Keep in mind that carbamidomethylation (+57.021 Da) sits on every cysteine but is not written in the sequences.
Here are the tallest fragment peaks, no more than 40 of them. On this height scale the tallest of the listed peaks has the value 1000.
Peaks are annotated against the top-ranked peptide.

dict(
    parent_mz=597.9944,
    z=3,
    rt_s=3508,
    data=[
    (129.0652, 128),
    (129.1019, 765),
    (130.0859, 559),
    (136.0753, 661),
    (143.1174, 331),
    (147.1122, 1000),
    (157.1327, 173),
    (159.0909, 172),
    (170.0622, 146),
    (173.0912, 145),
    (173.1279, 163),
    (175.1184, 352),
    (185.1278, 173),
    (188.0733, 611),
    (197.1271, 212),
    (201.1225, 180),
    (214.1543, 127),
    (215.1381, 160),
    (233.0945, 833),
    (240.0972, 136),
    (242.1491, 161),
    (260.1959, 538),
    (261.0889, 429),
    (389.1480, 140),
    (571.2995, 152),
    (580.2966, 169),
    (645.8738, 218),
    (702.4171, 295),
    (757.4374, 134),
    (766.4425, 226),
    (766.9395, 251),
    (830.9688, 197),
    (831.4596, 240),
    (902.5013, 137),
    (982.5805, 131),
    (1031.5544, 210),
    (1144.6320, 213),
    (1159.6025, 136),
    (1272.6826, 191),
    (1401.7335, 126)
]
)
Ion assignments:
129.1019: y1-H2O
130.0859: y1-NH3
147.1122: y1
173.1279: int(TV-CO)
201.1225: int(TV)
214.1543: int(QL-CO)
233.0945: a2
242.1491: int(QL)
260.1959: y2
261.0889: b2
389.1480: b3
645.8738: y11++
702.4171: y12++
757.4374: y13-H2O++
766.4425: y13++
766.9395: y13++ 13C
830.9688: y14++
Peptide call: MEQLELFRGDTVLIK (high, 90%)
PTMs: none | Monoisotopic mass: 1790.9601 Da | Matched intensity: 55% | Backbone bonds with an ion: 6 of 14 | Protein: Cell division cycle protein 48 (hCdc48, B5Y3R0) | Position in protein: 44-58 | Protein's organism: Phaeodactylum tricornutum | Precursor neutral mass: 1790.961 Da | Order not shown by the fragments: E5-L13

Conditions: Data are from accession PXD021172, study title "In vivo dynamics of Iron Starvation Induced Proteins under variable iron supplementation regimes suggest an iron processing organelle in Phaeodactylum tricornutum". The sample analysed here came from Phaeodactylum tricornutum. Recorded for this sample: material: cells. Proteolysis: trypsin. The mass spectrometer was Q Exactive Plus.